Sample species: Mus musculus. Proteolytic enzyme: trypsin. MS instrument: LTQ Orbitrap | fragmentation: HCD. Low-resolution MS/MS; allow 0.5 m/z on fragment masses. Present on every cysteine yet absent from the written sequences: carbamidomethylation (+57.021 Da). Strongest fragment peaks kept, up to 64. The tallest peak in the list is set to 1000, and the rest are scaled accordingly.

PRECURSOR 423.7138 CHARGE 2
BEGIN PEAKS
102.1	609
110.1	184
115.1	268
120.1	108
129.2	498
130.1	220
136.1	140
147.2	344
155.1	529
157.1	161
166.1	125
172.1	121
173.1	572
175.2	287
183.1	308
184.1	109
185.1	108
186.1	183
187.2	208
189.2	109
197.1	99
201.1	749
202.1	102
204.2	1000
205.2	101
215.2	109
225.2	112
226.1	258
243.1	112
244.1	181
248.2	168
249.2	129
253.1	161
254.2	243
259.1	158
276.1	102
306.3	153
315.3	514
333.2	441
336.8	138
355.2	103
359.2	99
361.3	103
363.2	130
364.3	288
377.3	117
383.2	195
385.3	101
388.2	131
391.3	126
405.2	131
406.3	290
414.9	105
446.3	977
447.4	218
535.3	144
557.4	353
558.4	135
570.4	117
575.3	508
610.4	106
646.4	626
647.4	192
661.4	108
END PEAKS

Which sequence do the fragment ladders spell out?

The precursor is at m/z 423.7138, its charge is 2+, and its neutral mass is 845.413 Da.

The y series is read from the C-terminus and starts from water plus a proton (19.018):
y1 147.2: +128.2 = K/Q
y2 204.2: +57.0 = G
y3 333.2: +129.0 = E
y4 446.3: +113.1 = L/I
y5 575.3: +129.0 = E
y6 646.4: +71.1 = A
Intact peptide (MH+) less the final y ion: 200.0 = a gap consistent with A + E, or L/I + S, or T + V

Reading, N- to C-terminus: {200.0}AELEG(K/Q) (unresolved stretches are given as masses). Read L as L or I.

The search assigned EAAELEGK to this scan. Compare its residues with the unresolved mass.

The gap of 200.0 is EA, calculated 200.080.
Calculated mass 845.413 Da; observed 845.413 Da.

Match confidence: 99%
Peak assignments: y1 147.2, y2 204.2, y3 333.2, y4 446.3, y5 575.3, y6 646.4, b2 201.1, y1-H2O 129.2, b2-H2O 183.1, b3-H2O 254.2, b4-H2O 383.2, a1 102.1, a2 173.1, a3 244.1, precursor-H2O^2 414.9, y4 13C 447.4, y6 13C 647.4